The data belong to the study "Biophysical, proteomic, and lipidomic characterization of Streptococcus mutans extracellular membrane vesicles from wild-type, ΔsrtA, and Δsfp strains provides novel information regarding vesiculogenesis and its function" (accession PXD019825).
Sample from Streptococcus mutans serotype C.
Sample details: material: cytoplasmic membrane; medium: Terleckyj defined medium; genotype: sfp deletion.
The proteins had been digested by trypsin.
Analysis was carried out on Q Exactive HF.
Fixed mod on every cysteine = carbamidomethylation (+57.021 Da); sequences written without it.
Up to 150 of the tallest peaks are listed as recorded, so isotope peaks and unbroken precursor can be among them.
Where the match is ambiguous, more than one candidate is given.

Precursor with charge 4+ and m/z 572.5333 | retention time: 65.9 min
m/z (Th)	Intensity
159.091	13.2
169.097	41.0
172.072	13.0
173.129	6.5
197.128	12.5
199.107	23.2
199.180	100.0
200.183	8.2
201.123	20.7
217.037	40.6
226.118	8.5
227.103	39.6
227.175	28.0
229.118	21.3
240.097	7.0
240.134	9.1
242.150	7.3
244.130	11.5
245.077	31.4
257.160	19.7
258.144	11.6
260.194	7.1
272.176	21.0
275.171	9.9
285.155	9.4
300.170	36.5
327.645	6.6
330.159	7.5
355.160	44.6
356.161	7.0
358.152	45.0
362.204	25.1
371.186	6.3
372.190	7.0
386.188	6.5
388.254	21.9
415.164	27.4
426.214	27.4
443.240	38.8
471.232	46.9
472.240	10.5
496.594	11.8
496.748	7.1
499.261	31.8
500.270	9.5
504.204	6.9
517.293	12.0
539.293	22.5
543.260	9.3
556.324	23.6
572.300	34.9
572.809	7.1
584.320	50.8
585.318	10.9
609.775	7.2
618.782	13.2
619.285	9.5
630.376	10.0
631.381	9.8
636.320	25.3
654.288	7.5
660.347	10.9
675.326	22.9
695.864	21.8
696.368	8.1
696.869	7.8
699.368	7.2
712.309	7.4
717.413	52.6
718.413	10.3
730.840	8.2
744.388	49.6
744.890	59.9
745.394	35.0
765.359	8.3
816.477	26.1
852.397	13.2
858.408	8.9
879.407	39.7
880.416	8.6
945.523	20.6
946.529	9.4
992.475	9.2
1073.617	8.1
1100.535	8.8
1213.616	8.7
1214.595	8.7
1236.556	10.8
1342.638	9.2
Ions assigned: 362.204 y3 | 499.261 y4 | 636.320 y5 | 765.359 y6 | 879.407 y7 | 992.475 y8 | 496.748 y8++ | 1236.556 y10 | 618.782 y10++ | 675.326 y11++ | 852.397 y14++ | 300.170 b2 | 471.232 b4 | 584.320 b5 | 244.130 y2-NH3 | 609.775 y10-H2O++ | 730.840 y12-NH3++ | 272.176 a2 | 443.240 a4 | 556.324 a5 | 285.155 int. GNI | 355.160 int. PEQ | 358.152 int. WGN | 712.309 int. PEQLDE | 159.091 imm. W | 356.161 int. PEQ isotope | 472.240 b4 isotope | 585.318 b5 isotope | 619.285 y10++ isotope | 880.416 y7 isotope
Plausible peptides:
1. IWGNIPEQLDEINEHHTNK | firm, 99%
Mods: none
Molecular formula: C100H151N29O33
Theoretical neutral mass: 2286.1029 Da
Precursor mass error: +0.5 ppm
Backbone bonds with an ion: 11 of 18
Protein's organism: Streptococcus mutans
Neutral mass: 2286.104 Da
Order not fixed by the main ion series: I1-W2, G3-N4, P6-Q8, D10-E11, T17-K19
Probably mixed in: IIPAMDKEVSLELQK, charge 3, m/z 571.99; its peaks: 227.175 b2 | 275.171 y2 | 388.254 y3 | 517.293 y4 | 630.376 y5 | 717.413 y6 | 816.477 y7 | 945.523 y8 | 1073.617 y9